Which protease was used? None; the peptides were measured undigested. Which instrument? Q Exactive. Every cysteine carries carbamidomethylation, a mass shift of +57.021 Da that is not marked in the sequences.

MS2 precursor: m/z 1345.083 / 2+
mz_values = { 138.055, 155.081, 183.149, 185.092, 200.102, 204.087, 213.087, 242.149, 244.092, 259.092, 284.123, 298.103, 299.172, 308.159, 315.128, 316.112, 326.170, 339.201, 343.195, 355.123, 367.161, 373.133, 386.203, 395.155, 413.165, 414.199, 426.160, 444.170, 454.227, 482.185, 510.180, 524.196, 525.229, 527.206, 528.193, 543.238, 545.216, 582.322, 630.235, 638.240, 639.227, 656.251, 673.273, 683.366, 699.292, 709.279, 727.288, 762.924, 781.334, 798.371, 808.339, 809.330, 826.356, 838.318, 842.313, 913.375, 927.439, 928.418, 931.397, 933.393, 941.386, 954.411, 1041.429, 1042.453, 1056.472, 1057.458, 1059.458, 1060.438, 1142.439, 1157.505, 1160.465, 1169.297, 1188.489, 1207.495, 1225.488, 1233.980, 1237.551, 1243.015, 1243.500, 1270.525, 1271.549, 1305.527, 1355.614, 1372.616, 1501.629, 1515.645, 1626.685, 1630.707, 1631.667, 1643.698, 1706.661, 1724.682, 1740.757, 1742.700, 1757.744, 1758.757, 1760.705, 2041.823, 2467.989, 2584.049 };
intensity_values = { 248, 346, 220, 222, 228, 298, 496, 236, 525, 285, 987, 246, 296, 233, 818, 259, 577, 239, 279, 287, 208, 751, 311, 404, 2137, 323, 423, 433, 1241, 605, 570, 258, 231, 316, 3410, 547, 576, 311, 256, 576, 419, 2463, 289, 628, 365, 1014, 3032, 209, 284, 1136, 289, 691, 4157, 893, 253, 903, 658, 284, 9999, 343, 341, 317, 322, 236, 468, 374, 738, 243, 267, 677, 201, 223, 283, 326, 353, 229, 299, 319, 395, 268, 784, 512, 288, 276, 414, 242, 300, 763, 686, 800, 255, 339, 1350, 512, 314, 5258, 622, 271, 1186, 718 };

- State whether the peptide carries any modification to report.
  No, nothing to report.

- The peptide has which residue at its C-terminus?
  S = serine.

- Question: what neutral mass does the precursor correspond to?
  M = (m/z − 1.00728) × 2 = 2688.151 Da.

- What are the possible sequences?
  DPIQKTDEETNTEEQPGEEDQAVS [near certain]

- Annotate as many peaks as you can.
  y9 931.397 | y10 1059.458 | y11 1188.489 | b2 213.087 | b3 326.170 | b4 454.227 | b5 582.322 | b6 683.366 | b8 927.439 | b9 1056.472 | b12 1372.616 | b14 1630.707 | b15 1758.757 | b16^2 928.418 | b21^2 1207.495 | b22^2 1243.015 | y4-H2O 386.203 | y9-H2O 913.375 | y10-H2O 1041.429 | b3-H2O 308.159 | b12-NH3 1355.614 | b15-H2O 1740.757 | b22-NH3 2467.989 | a2 185.092 | int PGE 284.123 | int GEE-H2O 298.103 | int QAV 299.172 | int DQA 315.128 | int GEE 316.112 | int PIQ 339.201 | int EDQ-H2O 355.123 | int EDQ 373.133 | int PGEE 413.165 | int DQAV 414.199 | int EDQA 444.170 | int PGEED 528.193 | int PGEEDQ 656.251

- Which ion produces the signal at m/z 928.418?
  That peak, m/z 928.418, is b16^2: the first 16 residues (DPIQKTDEETNTEEQP), charge 2+.

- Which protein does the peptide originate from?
  Defensin, alpha, 34 (Defa34, D3Z0J0), residues 20 to 43.